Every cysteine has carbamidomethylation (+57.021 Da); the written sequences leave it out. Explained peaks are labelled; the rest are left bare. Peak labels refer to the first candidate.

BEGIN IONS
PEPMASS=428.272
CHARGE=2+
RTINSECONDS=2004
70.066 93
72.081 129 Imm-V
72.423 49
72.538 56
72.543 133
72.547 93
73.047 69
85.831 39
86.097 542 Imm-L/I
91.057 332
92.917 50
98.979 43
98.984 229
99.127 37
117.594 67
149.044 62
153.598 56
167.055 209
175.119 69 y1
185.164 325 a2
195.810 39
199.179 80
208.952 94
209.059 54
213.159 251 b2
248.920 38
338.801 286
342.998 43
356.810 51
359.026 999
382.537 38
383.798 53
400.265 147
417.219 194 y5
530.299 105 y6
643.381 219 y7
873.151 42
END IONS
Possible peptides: {"IVLIGGGAR": "confident, 99%"}
Modifications: none; Chemical formula: C38H70N12O10; Calculated monoisotopic mass: 854.5338 Da; Matched intensity: 34%; Bond coverage: 4 of 8; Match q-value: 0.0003; Protein match: Adenosylcobinamide kinase (cobP, A0A0K2GAN4); Location: 7-15; Taxon: Nitrospira moscoviensis; Observed mass: 854.529 Da

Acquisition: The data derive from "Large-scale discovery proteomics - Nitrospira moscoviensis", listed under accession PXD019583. This sample is of Nitrospira moscoviensis origin. Sample details: run type: fraction series; strain: M-1; genome: NZ_CP011801.1; material: cells; medium: NOB mineral salts medium with nitrite; setting: membrane bioreactor, steady state; extract: soluble protein fraction, high pH reversed-phase fractionated; fraction: high pH fraction 7. Digestion of the proteins employed trypsin. Spectra from Q Exactive.